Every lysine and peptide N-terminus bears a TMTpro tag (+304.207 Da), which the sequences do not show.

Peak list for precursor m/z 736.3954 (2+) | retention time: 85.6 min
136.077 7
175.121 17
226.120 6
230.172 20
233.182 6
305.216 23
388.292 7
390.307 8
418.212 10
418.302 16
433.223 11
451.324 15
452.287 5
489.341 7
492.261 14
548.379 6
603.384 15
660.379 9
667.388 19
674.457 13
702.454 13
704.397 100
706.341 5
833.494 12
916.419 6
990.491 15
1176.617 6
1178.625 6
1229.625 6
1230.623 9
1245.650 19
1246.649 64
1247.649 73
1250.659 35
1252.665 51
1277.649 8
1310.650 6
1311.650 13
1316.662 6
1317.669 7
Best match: LANVMM[+15.9949]GPYR [good]
Modified residues: oxidation on M6
Error: +7.8 ppm
Share of listed intensity explained: 39%
Backbone bonds with an ion: 7 of 9
Measured neutral mass: 1470.776 Da
Order taken from the database: G7-Y9
Fragment ions:
m/z 704.40: p-CH4SO++
m/z 305.22: intact tag
m/z 175.12: y1
m/z 418.30: b1
m/z 990.49: y9-CH4SO
m/z 603.38: b3
m/z 492.26: y4
m/z 674.46: a4
m/z 702.45: b4
m/z 833.49: b5
m/z 418.21: y3-NH3
m/z 390.31: a1
m/z 136.08: immonium Y
m/z 489.34: b2
m/z 706.34: y6-CH4SO

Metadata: Taxonomy: Mus musculus. Experimental condition: run type: fraction series; material: neocortex; fraction: basic pH fraction 30. The digesting enzyme was trypsin. Which instrument and fragmentation? Orbitrap Exploris 480 and HCD.